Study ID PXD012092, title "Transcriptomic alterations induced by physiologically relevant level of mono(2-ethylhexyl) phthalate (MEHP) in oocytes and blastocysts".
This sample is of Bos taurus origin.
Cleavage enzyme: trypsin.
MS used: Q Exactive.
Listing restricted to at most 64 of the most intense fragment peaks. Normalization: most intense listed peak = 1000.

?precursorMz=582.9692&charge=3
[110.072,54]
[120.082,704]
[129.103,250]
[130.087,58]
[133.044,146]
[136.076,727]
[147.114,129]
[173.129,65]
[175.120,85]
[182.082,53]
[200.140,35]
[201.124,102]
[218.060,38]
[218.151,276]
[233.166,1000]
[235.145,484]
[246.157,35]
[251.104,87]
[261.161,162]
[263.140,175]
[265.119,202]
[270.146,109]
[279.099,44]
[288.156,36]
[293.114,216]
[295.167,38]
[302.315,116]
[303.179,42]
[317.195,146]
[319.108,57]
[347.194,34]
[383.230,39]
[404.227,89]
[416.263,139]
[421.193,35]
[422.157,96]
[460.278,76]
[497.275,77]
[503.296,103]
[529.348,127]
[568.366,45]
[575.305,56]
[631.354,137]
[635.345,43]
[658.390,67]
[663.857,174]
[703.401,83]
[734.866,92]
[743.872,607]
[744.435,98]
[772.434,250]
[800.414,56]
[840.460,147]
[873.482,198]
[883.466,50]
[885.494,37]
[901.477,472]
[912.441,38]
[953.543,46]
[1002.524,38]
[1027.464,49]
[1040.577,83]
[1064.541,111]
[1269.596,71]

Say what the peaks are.
y1 (147.114); y2 (218.151); y3 (347.194); y4 (460.278); y5 (575.305); y5^2+ (288.156); y6 (703.401); y7 (840.460); y8 (953.543); y9 (1040.577); y11^2+ (635.345); y12^2+ (663.857); y13^2+ (743.872); y14^2+ (800.414); b2 (261.161); b3 (421.193); y1-H2O (129.103); y1-NH3 (130.087); y2-H2O (200.140); y2-NH3 (201.124); y13-H2O^2+ (734.866); b9-NH3 (1027.464); a2 (233.166); int. C(cam)G (218.060); int. C(cam)GT (319.108); Imm-H (110.072); Imm-F (120.082); Imm-C(cam) (133.044)

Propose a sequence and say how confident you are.
1) FIC(cam)GTQSIHKDLEAK [99%]

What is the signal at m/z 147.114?
m/z 147.114 is y1: the last residue (K), charge 1+.